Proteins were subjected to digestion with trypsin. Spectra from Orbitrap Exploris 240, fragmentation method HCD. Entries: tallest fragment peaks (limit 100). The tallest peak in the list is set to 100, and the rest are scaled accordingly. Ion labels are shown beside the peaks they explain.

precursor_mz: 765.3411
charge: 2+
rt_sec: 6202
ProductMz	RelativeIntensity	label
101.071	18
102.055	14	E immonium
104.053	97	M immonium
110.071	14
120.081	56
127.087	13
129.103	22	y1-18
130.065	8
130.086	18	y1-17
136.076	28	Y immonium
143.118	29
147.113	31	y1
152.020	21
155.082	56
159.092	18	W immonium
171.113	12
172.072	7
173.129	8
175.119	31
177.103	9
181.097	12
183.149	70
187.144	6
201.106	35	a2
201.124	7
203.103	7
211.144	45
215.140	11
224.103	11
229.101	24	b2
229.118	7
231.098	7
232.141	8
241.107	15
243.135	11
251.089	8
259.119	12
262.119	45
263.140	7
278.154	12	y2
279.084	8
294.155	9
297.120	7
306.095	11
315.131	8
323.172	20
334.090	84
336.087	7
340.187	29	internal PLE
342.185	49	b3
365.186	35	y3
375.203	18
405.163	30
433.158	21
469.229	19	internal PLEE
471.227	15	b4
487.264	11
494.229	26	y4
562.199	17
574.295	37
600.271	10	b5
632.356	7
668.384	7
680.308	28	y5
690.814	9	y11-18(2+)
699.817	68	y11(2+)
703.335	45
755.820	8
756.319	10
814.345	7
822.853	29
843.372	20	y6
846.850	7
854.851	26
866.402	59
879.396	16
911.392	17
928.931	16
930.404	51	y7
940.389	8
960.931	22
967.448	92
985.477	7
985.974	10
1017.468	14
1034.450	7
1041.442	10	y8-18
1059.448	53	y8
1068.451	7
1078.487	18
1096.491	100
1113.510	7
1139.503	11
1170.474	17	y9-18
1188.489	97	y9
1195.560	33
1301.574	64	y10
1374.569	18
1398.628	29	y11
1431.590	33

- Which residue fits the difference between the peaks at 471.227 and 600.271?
  The residue matching the gap of 129.044 is glutamate (E), residue mass 129.043.

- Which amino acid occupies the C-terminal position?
  Lysine, K.

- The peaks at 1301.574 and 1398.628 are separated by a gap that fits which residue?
  Gap of 97.054 observed, consistent with residue mass 97.053 for proline (P).

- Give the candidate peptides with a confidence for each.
  MPLEESYWESMK, 99%

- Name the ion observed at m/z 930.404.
  m/z 930.404 represents y7, namely the last 7 residues (SYWESMK), charge 1+.